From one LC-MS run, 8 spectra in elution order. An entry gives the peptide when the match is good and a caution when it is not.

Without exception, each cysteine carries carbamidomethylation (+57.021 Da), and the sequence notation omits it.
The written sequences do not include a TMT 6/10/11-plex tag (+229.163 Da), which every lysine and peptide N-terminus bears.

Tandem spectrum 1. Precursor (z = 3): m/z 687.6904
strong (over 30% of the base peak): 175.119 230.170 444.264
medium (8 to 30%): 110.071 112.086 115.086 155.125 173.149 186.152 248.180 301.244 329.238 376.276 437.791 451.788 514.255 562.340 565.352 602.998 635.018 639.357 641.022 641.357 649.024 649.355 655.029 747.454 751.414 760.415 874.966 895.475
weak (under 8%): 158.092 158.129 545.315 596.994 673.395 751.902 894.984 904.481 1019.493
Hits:
#1 VDTKPSATSSS[Phospho]MRR (prob. 0.30)
#2 VDTKPSATSS[Phospho]SMRR (prob. 0.25)
#3 VDTKPSATS[Phospho]SSMRR (prob. 0.20)
#4 VDTKPS[Phospho]ATSSSMRR (prob. 0.10)
#5 other (prob. 0.15)
These differ only in where the modification sits.
Fragment annotation, assuming the first:
* 230.170 = whole tag
* 175.119 = y1
* 444.264 = b2
* 655.029 = parent-H3PO4+++
* 451.788 = b4++
* 329.238 = b1
* 751.414 = b11-H3PO4++
* 112.086 = imm. R-NH3
* 301.244 = a1
* 760.415 = y12-H3PO4++
* 158.092 = y1-NH3
* 673.395 = b9++
* 545.315 = b3
* 894.984 = b13-H3PO4++

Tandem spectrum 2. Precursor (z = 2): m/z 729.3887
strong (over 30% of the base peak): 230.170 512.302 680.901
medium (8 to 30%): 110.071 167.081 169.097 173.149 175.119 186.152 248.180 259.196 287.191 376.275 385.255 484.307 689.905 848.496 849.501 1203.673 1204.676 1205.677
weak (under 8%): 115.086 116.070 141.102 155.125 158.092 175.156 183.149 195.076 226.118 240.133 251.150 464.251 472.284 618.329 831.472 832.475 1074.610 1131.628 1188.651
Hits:
#1 GPQPPT[Phospho]VSPIR (prob. 0.60)
#2 GPQPPTVS[Phospho]PIR (prob. 0.40)
These differ only in where the modification sits.
Fragment annotation, assuming the first:
* 230.170 = whole tag
* 512.302 = b3
* 175.119 = y1
* 287.191 = b1
* 484.307 = a3
* 385.255 = y3
* 848.496 = y8-H3PO4
* 259.196 = a1
* 472.284 = y4
* 158.092 = y1-NH3

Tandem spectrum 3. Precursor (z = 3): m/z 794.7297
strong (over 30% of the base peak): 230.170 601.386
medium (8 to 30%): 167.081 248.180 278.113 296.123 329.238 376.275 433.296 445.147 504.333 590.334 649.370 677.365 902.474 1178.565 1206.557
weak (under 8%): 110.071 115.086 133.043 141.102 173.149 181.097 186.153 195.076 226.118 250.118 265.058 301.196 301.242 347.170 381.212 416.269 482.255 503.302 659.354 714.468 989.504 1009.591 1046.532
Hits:
#1 VSSSSPQSGCPS[Phospho]PTIPAGK (prob. 0.75)
#2 VSSSSPQSGCPSPT[Phospho]IPAGK (prob. 0.20)
These differ only in where the modification sits.
Fragment annotation, assuming the first:
* 601.386 = y4
* 230.170 = whole tag
* 677.365 = b5
* 433.296 = y2
* 504.333 = y3
* 1178.565 = a10
* 590.334 = b4
* 376.275 = y1
* 329.238 = b1
* 649.370 = a5
* 902.474 = b7
* 1206.557 = b10
* 301.196 = y4++
* 226.118 = internal PQ
* 659.354 = b5-H2O
* 265.058 = internal PS[Phospho]
* 503.302 = b3
* 1046.532 = b9
* 416.269 = b2
* 301.242 = a1
* 989.504 = b8
* 133.043 = imm. C(cam)
* 714.468 = y5

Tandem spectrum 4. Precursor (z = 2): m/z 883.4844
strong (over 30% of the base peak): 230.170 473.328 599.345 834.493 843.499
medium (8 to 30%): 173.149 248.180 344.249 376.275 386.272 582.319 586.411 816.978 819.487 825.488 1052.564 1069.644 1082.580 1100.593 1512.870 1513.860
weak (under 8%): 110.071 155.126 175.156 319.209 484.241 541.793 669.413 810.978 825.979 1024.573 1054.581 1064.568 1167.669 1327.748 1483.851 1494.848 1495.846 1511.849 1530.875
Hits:
#1 RGSS[Phospho]PGSLEIPK (prob. 0.80)
#2 RGS[Phospho]SPGSLEIPK (prob. 0.10)
These differ only in where the modification sits.
Fragment annotation, assuming the first:
* 473.328 = y2
* 230.170 = whole tag
* 599.345 = b4-H3PO4
* 834.493 = parent-H3PO4++
* 376.275 = y1
* 586.411 = y3
* 1082.580 = b9-H3PO4
* 386.272 = b1
* 1069.644 = y8
* 484.241 = internal PGSLE
* 541.793 = b9-H3PO4++

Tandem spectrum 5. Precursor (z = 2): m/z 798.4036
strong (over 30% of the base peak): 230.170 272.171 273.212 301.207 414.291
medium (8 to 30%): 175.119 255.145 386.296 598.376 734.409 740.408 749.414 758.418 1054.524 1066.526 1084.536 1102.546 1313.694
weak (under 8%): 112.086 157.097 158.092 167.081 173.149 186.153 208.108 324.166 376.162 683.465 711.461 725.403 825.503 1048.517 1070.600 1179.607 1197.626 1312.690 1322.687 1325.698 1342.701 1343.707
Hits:
#1 ALPSLNTGSSS[Phospho]PR (prob. 0.95)
Fragment annotation:
* 301.207 = b1
* 272.171 = y2
* 230.170 = whole tag
* 414.291 = b2
* 273.212 = a1
* 175.119 = y1
* 386.296 = a2
* 1084.536 = y11-H3PO4
* 749.414 = parent-H3PO4++
* 598.376 = b4
* 255.145 = y2-NH3
* 711.461 = b5
* 825.503 = b6
* 683.465 = a5
* 112.086 = imm. R-NH3
* 1197.626 = y12-H3PO4
* 1070.600 = b9
* 158.092 = y1-NH3

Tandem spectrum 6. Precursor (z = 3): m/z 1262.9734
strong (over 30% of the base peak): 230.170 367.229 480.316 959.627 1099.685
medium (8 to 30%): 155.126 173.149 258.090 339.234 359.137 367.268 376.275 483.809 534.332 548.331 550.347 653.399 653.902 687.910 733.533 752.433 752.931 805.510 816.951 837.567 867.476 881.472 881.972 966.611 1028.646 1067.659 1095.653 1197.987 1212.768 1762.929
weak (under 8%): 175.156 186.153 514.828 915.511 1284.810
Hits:
#1 HIKEEPLS[Phospho]EEEPCTSTAIAS[Phospho]PEKK (prob. 0.99)
Fragment annotation:
* 230.170 = whole tag
* 480.316 = b2
* 959.627 = y4
* 1099.685 = y6-H3PO4
* 367.229 = b1
* 1095.653 = b5
* 881.972 = b11-H3PO4++ isotope
* 376.275 = y1
* 548.331 = b5++
* 966.611 = b4
* 733.533 = y2
* 816.951 = b10-H3PO4++
* 550.347 = y6-H3PO4++
* 881.472 = b11-H3PO4++
* 258.090 = internal PC
* 837.567 = b3
* 687.910 = b8-H3PO4++
* 483.809 = b4++
* 1212.768 = y7-H3PO4
* 1028.646 = y5-H3PO4
* 752.931 = b9-H3PO4++ isotope
* 339.234 = a1
* 653.902 = b7++ isotope
* 653.399 = b7++
* 1067.659 = a5
* 367.268 = y2++
* 752.433 = b9-H3PO4++
* 359.137 = internal PCT
* 514.828 = y5-H3PO4++
* 915.511 = y13-H3PO4++

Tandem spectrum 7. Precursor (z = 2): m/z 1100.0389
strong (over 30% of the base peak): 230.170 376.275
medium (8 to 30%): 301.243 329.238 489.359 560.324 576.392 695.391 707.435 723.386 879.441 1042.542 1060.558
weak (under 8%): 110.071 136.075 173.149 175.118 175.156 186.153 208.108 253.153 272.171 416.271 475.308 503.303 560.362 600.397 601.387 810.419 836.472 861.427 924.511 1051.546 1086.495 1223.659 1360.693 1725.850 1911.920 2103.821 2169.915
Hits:
#1 VSSGYSS[Phospho]PTTSEMSIK (prob. 0.75)
#2 VSSGYSSPTTS[Phospho]EMSIK (prob. 0.10)
#3 VSSGYSSPTT[Phospho]SEMSIK (prob. 0.05)
#4 VSSGYSSPT[Phospho]TSEMSIK (prob. 0.05)
These differ only in where the modification sits.
Fragment annotation, assuming the first:
* 230.170 = whole tag
* 376.275 = y1
* 329.238 = b1
* 560.324 = b4
* 301.243 = a1
* 723.386 = b5
* 695.391 = a5
* 879.441 = b7-H3PO4
* 576.392 = y3
* 707.435 = y4
* 489.359 = y2
* 416.271 = b2
* 503.303 = b3
* 836.472 = y5
* 475.308 = a3
* 136.075 = imm. Y
* 810.419 = b6

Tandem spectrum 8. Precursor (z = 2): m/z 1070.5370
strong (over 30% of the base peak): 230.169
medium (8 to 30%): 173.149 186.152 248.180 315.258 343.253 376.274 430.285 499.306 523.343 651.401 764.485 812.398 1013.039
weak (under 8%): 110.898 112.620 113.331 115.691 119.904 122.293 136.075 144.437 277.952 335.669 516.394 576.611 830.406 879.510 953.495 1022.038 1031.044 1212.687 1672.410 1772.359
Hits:
#1 LSS[Phospho]TDDGYIDLQFK (prob. 0.70)
#2 LSST[Phospho]DDGYIDLQFK (prob. 0.30)
These differ only in where the modification sits.
Fragment annotation, assuming the first:
* 230.169 = whole tag
* 523.343 = y2
* 343.253 = b1
* 376.274 = y1
* 315.258 = a1
* 764.485 = y4
* 499.306 = b3-H3PO4
* 651.401 = y3
* 430.285 = b2
* 830.406 = b6-H3PO4
* 879.510 = y5
* 136.075 = imm. Y
* 1212.687 = y8

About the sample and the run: Sample from Homo sapiens. Protein cleavage by trypsin. Measured on Q Exactive.